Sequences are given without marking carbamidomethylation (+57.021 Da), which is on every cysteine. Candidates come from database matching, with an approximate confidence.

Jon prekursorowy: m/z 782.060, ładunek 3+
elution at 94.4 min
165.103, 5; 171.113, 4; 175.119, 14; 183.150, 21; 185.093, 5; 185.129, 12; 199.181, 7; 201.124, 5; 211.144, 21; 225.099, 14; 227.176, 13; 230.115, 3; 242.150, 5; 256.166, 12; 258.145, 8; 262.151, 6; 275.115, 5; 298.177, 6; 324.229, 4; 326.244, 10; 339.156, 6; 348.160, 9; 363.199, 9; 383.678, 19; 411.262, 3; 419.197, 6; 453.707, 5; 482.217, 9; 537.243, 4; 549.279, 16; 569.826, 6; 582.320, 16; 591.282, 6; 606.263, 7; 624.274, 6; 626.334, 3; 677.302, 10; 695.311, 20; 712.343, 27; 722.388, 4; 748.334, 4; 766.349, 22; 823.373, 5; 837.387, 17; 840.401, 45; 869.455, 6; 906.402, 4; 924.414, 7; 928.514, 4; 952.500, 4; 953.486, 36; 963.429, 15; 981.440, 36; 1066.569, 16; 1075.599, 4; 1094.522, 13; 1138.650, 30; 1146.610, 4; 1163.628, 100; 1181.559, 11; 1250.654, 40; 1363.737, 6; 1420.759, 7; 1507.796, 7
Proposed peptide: SHGGPTSAAASGLSPLIQYWTSR 0.99
Molecular formula: C103H158N30O33
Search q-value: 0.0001
Peak annotations:
int(GL): 171.113
y1: 175.119
int(PL-CO): 183.150
int(SP): 185.093
int(LI-CO): 199.181
int(LS): 201.124
int(PL): 211.144
b2: 225.099
int(LI): 227.176
int(SAA): 230.115
int(IQ): 242.150
int(SGL): 258.145
y2: 262.151
int(LSP): 298.177
int(PLI): 324.229
b8-H2O++: 339.156
b8++: 348.160
y3: 363.199
b9++: 383.678
int(LSPL): 411.262
b10++: 419.197
b11-H2O++: 453.707
b12-H2O++: 482.217
b6: 537.243
y4: 549.279
y9++: 582.320
b14++: 591.282
b7-H2O: 606.263
b7: 624.274
b8-H2O: 677.302
b8: 695.311
y5: 712.343
b9-H2O: 748.334
b9: 766.349
y6-NH3: 823.373
b10: 837.387
y6: 840.401
b11-H2O: 906.402
b11: 924.414
y7: 953.486
b12-H2O: 963.429
b12: 981.440
y8: 1066.569
b13: 1094.522
y9: 1163.628
b14: 1181.559
y10: 1250.654
y11: 1363.737
y12: 1420.759
y13: 1507.796

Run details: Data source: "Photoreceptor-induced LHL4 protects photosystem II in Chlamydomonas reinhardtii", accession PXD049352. Organism of origin: Chlamydomonas reinhardtii. Proteins were cut into peptides with trypsin. Data acquired on Orbitrap Exploris 480.